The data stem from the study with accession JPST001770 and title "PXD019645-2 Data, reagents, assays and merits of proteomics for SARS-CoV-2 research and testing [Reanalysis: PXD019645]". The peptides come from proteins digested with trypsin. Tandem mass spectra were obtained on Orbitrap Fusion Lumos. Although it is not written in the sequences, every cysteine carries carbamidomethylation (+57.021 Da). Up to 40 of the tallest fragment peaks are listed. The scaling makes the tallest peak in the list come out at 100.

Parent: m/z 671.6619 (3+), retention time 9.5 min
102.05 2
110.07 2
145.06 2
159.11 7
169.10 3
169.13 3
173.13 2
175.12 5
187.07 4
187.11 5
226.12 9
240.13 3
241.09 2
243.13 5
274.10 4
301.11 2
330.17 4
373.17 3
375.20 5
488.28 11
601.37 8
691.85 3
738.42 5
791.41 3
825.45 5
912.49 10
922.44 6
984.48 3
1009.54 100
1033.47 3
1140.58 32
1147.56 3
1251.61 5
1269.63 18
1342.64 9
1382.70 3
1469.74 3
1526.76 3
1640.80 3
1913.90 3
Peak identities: 175.12 = y1; 375.20 = y3; 488.28 = y4; 601.37 = y5; 738.42 = y6; 825.45 = y7; 912.49 = y8; 1009.54 = y9; 1140.58 = y10; 1269.63 = y11; 1382.70 = y12; 691.85 = y12^2+; 1469.74 = y13; 1526.76 = y14; 1640.80 = y15; 1913.90 = y18; 187.11 = b2; 373.17 = b4; 1251.61 = y11-H2O; 169.10 = b2-H2O; 226.12 = b3-H2O; 159.11 = a2; 145.06 = SG internal; 187.07 = GE internal; 243.13 = LE internal; 274.10 = SGE internal; 301.11 = GEN internal; 330.17 = SLE internal; 102.05 = imm. E; 110.07 = imm. H
Rank 1: VSGENGSLEMPSSHILAER [firm]
Modified residues: none | Theoretical neutral mass: 2011.9633 Da | Order taken from the database: G3-E4, A17-E18